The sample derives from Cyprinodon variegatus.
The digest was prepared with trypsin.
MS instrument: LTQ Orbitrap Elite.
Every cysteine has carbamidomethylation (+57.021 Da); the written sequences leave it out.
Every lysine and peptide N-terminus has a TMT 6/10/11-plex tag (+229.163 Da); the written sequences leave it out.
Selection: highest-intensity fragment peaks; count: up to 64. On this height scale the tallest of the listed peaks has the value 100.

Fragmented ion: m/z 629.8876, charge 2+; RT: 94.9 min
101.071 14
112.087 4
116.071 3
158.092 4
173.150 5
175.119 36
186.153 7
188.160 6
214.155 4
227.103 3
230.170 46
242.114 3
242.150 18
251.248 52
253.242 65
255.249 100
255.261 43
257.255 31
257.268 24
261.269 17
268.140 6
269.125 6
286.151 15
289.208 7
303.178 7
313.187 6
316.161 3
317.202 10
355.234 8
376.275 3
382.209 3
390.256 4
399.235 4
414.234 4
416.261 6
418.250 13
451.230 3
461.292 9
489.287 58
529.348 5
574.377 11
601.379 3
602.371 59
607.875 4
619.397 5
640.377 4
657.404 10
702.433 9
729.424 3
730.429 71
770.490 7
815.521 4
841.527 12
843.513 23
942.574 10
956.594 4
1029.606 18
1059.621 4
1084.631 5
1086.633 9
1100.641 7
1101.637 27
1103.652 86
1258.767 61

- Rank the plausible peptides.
  STAIQLIQR, 99%

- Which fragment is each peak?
  175.119 y1; 303.178 y2; 416.261 y3; 529.348 y4; 657.404 y5; 770.490 y6; 841.527 y7; 942.574 y8; 317.202 b1; 418.250 b2; 489.287 b3; 602.371 b4; 730.429 b5; 843.513 b6; 956.594 b7; 158.092 y1-NH3; 286.151 y2-NH3; 399.235 y3-NH3; 640.377 y5-NH3; 289.208 a1; 390.256 a2; 461.292 a3; 574.377 a4; 702.433 a5; 815.521 a6; 1258.767 parent; 313.187 internal-AIQ; 355.234 internal-IQL; 414.234 internal-TAIQ; 101.071 imm(Q); 112.087 imm(R-NH3); 230.170 tag ion